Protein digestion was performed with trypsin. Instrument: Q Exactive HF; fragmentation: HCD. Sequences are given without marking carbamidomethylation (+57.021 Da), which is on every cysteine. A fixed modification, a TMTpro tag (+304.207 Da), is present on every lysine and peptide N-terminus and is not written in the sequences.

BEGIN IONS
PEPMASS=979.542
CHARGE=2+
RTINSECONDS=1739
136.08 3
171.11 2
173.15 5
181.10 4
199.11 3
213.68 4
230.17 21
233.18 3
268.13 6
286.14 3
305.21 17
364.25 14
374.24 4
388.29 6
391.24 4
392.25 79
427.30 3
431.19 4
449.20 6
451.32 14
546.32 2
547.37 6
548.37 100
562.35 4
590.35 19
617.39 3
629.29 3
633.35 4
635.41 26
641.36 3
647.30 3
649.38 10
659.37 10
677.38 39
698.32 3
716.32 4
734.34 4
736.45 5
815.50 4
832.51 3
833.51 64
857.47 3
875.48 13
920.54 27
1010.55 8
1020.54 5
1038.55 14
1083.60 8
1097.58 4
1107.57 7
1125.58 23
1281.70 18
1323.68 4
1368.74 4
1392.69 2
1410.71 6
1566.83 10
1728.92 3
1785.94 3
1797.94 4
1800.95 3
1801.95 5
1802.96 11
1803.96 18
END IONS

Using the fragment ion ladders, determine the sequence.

The precursor at m/z 979.542 with charge 2+ has a neutral mass of 1957.069 Da.

y ladder, read from the C-terminal end, beginning with water plus a proton (19.018):
y1 451.32: +432.30 = K(+304.21)
y2 548.37: +97.05 = P
y3 635.41: +87.04 = S
y4 736.45: +101.04 = T
y5 833.51: +97.06 = P
y6 920.54: +87.03 = S
y7 1083.60: +163.06 = Y
y9 1281.70: +198.10 = a gap, perhaps P + T
y10 1368.74: +87.04 = S
y12 1566.83: +198.09 = a gap, perhaps P + T
Step from the final y ion to the whole peptide (MH+): 391.25 = S with the terminal +304.21

Beginning at a proton (1.007), read the b ions from the N-terminus:
b1 392.25: +391.24 = S with the terminal +304.21
b3 590.35: +198.10 = a gap, perhaps P + T
b4 677.38: +87.03 = S
b6 875.48: +198.10 = a gap, perhaps P + T
b7 1038.55: +163.07 = Y
b8 1125.58: +87.03 = S
b10 1323.68: +198.10 = a gap, perhaps P + T
b11 1410.71: +87.03 = S
Delta (MH+ - H2O - last b): 529.36 = a gap, perhaps K(+304.21) + P

So far the sequence reads S[198.10]S[198.10]YSPTSPK, with masses in place of the unread parts.

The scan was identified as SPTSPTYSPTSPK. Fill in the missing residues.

198.10 = PT (calculated 198.100)
198.10 = PT (calculated 198.100)
Its calculated mass is 1957.065 Da, and the precursor gives 1957.069.

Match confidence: 0.99
Explained peaks: {"immonium Y": 136.08, "int PT-CO": 171.11, "int PT-H2O": 181.10, "int PT": 199.11, "int PTS-H2O": 268.13, "int PTS": 286.14, "cleaved tag": 305.21, "a1+": 364.25, "b1+": 392.25, "int SPTY": 449.20, "y1+": 451.32, "y2+": 548.37, "a3+": 562.35, "b3+": 590.35, "y3-H2O+": 617.39, "y3+": 635.41, "y9++": 641.36, "int PTSPTY": 647.30, "a4+": 649.38, "b4-H2O+": 659.37, "b4+": 677.38, "y4+": 736.45, "y5-H2O+": 815.50, "y5+": 833.51, "b6-H2O+": 857.47, "b6+": 875.48, "y6+": 920.54, "a7+": 1010.55, "b7-H2O+": 1020.54, "b7+": 1038.55, "y7+": 1083.60, "a8+": 1097.58, "b8-H2O+": 1107.57, "b8+": 1125.58, "y9+": 1281.70, "b10+": 1323.68, "y10+": 1368.74, "b11-H2O+": 1392.69, "b11+": 1410.71, "y12+": 1566.83}